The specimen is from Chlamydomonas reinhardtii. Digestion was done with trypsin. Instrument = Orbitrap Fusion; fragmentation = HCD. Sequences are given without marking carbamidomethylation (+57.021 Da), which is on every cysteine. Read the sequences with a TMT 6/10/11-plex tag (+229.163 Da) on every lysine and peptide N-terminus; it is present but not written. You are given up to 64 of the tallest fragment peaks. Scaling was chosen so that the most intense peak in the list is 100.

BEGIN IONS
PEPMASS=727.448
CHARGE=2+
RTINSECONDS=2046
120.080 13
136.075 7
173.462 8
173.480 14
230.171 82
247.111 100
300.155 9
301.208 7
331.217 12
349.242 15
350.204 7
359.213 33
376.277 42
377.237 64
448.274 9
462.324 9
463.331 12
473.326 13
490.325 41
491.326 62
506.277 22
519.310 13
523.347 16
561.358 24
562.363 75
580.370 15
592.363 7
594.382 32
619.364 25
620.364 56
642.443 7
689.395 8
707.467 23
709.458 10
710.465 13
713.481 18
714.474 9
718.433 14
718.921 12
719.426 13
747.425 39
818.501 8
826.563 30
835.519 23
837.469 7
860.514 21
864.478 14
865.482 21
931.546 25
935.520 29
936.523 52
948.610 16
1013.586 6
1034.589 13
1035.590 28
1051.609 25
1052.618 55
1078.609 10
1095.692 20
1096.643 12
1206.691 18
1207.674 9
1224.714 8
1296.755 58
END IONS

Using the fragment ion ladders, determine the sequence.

Precursor: m/z 727.448; charge: 2+; neutral mass: 1452.881 Da.

For the y series, read from the C-terminus and start from water plus a proton (19.018):
y1 376.277: +357.259 = K(+229.16)
y2 523.347: +147.070 = F
y3 594.382: +71.035 = A
y4 707.467: +113.085 = L/I
y5 835.519: +128.052 = Q
y6 948.610: +113.091 = L/I
y7 1095.692: +147.082 = F
Remainder from the last y ion to MH+: 358.20 = E with the terminal +229.16

b ions in order from the N-terminus, measured from a proton (1.007):
b1 359.213: +358.206 = E with the terminal +229.16
b2 506.277: +147.064 = F
b3 619.364: +113.087 = L/I
b4 747.425: +128.061 = Q
b5 860.514: +113.089 = L/I
b6 931.546: +71.032 = A
b7 1078.609: +147.063 = F
Last b ion to MH+ minus water: 357.27 = K(+229.16)

The peptide assignment is EFLQLAFK, for which the calculated mass is 1452.875 Da. The steps do not tell L from I, so the letters chosen there are not shown by the ladders.

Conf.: 99%
Peak annotations: 230.171 (cleaved tag), 376.277 (y1), 747.425 (b4), 359.213 (b1), 594.382 (y3), 931.546 (b6), 619.364 (b3), 707.467 (y4), 835.519 (y5), 506.277 (b2), 860.514 (b5), 1095.692 (y7), 523.347 (y2), 948.610 (y6), 718.433 (precursor-H2O++), 719.426 (a4), 120.080 (immonium F), 718.921 (precursor-NH3++), 331.217 (a1), 1078.609 (b7), 818.501 (y5-NH3)